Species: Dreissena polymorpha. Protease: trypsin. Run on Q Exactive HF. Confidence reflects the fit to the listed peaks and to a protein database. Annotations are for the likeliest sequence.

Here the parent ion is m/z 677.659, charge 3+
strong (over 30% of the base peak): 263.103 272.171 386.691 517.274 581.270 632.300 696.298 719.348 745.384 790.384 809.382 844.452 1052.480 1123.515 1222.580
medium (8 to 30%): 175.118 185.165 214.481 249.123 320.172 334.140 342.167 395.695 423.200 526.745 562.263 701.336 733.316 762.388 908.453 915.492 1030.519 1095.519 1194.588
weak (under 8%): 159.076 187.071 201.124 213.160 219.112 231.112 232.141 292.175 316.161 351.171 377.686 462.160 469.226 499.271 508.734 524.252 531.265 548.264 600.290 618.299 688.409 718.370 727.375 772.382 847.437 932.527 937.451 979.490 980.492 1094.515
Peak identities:
m/z 159.076: int(GT)
m/z 175.118: y1
m/z 185.165: int(VI-28)
m/z 187.071: int(DA)
m/z 213.160: int(VI)
m/z 219.112: int(AF)
m/z 263.103: int(FD)
m/z 292.175: a2
m/z 320.172: b2
m/z 334.140: int(AFD)
m/z 351.171: b7-18(2+)
m/z 386.691: b8-18(2+)
m/z 395.695: b8(2+)
m/z 423.200: y3
m/z 469.226: b9(2+)
m/z 517.274: y5-64
m/z 524.252: y4
m/z 526.745: b10(2+)
m/z 531.265: b5
m/z 562.263: b11(2+)
m/z 581.270: y5
m/z 600.290: b6-18
m/z 618.299: b6
m/z 632.300: y6-64
m/z 696.298: y6
m/z 701.336: b7-18
m/z 719.348: b7
m/z 745.384: y7-64
m/z 762.388: a8
m/z 772.382: b8-18
m/z 790.384: b8
m/z 809.382: y7
m/z 844.452: y8-64
m/z 908.453: y8
m/z 915.492: y9-64
m/z 937.451: b9
m/z 979.490: y9
m/z 980.492: y9 13C
m/z 1030.519: y10-64
m/z 1052.480: b10
m/z 1094.515: y10
m/z 1095.519: a11
m/z 1123.515: b11
m/z 1194.588: a12
m/z 1222.580: b12
Match: RYPGGSTAFDAVIDGTTM[+15.9949]R, firm, 99%
Backbone bonds with an ion: 14 of 18
From protein: Uncharacterized protein (DPMN_031324, A0A9D4RH80)
Position in protein: 1747-1765
Measured neutral mass: 2029.955 Da